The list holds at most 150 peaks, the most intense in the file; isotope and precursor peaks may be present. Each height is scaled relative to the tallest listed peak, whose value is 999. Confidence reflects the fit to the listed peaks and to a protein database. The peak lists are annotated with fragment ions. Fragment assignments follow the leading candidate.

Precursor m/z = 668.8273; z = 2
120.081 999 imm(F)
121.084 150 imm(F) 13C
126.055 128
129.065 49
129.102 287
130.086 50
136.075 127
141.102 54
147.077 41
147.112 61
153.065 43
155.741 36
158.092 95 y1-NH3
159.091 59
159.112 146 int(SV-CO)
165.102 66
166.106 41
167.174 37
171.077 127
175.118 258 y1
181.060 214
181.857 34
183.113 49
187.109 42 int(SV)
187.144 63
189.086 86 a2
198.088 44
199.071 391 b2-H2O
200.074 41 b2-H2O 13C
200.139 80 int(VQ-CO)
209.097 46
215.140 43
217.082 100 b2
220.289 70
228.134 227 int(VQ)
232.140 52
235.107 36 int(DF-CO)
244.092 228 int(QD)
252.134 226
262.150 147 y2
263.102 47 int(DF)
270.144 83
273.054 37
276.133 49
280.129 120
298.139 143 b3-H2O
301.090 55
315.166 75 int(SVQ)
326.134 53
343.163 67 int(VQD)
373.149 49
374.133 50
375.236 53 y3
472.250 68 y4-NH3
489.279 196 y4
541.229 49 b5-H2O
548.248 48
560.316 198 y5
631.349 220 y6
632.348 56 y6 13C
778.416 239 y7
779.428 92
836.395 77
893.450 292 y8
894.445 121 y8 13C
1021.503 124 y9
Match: ESVQDFAANLSR (0.99)
Formula: C56H89N17O21 | Bonds covered: 10 of 11 | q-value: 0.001 | Precursor neutral mass: 1335.640 Da

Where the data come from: The study's record names Aeromonas bestiarum and Aeromonas rivuli. Recorded for this sample: strain: DSM 13956; material: culture supernatant (secretome); medium: M9 minimal medium with amorphous chitin 0.5 g/L. Proteins were subjected to digestion with trypsin. Instrument used: Q Exactive HF. Fragmentation used: HCD.